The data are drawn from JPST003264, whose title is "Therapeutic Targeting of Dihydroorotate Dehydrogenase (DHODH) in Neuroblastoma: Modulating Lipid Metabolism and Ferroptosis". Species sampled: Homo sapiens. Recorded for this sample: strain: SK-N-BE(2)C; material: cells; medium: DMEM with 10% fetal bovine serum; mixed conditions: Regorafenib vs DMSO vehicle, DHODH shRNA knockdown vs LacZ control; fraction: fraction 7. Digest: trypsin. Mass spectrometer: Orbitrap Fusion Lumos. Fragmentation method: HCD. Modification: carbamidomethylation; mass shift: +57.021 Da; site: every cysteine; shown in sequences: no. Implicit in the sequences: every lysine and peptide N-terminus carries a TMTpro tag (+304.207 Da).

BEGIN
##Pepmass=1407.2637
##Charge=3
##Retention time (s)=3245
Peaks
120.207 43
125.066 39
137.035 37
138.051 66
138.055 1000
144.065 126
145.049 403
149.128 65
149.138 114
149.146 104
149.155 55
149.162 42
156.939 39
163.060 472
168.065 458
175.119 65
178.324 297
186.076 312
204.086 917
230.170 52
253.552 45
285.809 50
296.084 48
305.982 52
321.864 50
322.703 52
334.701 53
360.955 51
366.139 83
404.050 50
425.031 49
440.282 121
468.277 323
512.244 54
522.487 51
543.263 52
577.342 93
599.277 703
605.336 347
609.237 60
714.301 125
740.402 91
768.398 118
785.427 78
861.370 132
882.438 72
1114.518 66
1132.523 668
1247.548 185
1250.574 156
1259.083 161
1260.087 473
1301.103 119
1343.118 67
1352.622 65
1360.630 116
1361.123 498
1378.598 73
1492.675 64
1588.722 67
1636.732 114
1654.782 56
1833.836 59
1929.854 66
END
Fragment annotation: ox HexNAc fragment = 138.055, ox HexNAc fragment = 144.065, ox HexNAc-2H2O = 168.065, y1 = 175.119, ox HexNAc-H2O = 186.076, ox HexNAc = 204.086, ox HexHexNAc = 366.139, a1 = 440.282, b1 = 468.277, y4 = 512.244, a2 = 577.342, y5 = 599.277, b2 = 605.336, y6 = 714.301, a3 = 740.402, b3 = 768.398, y7 = 861.370, b4 = 882.438, y10-H2O = 1114.518, y10 = 1132.523, y11 = 1247.548, Y0 2+ = 1259.083, Y1 2+ = 1360.630, y12 = 1378.598
Peptide call: YHYN(+1702.58)GSLMDGTLFDSSYSR
ID confidence: 0.90
Chemical formula: C169[13C]7H268N28[15N]2O86S
Calculated mass: 4218.7416 Da
From protein: Peptidyl-prolyl cis-trans isomerase FKBP10 (FKBP10, Q96AY3)
Location: 291-309
Measured neutral mass: 4218.769 Da
Order not shown by the fragments: G5-L7, G10-L12, S16-S18